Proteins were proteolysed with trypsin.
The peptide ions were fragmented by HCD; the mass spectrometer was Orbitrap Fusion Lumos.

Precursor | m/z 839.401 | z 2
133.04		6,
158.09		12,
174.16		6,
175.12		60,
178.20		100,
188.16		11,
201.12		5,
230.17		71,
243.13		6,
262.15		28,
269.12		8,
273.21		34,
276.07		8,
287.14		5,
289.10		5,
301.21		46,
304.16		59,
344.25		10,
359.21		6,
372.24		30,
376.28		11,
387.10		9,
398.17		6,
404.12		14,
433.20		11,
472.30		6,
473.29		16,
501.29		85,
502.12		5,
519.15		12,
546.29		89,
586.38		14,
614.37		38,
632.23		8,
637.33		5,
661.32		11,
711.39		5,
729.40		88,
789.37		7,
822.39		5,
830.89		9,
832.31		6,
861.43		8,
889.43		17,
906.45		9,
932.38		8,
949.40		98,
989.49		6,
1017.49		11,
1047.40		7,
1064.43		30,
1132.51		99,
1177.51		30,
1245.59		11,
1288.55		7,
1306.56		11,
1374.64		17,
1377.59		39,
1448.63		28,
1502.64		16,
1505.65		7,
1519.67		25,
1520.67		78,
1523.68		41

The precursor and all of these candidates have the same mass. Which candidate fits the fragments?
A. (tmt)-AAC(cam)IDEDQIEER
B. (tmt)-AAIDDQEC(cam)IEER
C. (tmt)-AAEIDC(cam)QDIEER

C, which is (tmt)-AAEIDC(cam)QDIEER. A count of matched b and y ions gives 13 for A, 11 for B and 21 for C.

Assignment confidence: 99%
Explained peaks: b8 1132.51, y7 949.40, y4 546.29, b5 729.40, b3 501.29, whole tag 230.17, y1 175.12, y2 304.16, b1 301.21, y11 1377.59, b4 614.37, a1 273.21, y9 1177.51, b2 372.24, y8 1064.43, b6 889.43, b10 1374.64, a3 473.29, internal DC(cam)Q 404.12, a4 586.38, internal DC(cam)QD 519.15, y1-NH3 158.09, y3 433.20, y5 661.32, y10 1306.56, b7 1017.49, b9 1245.59, a2 344.25, precursor-NH3++ 830.89, a6 861.43, y7-NH3 932.38, internal DC(cam) 276.07, y10-H2O 1288.55, y8-NH3 1047.40, y6 789.37, immonium C(cam) 133.04, a7 989.49, internal EI 243.13, y2-NH3 287.14, internal C(cam)Q 289.10, b5-H2O 711.39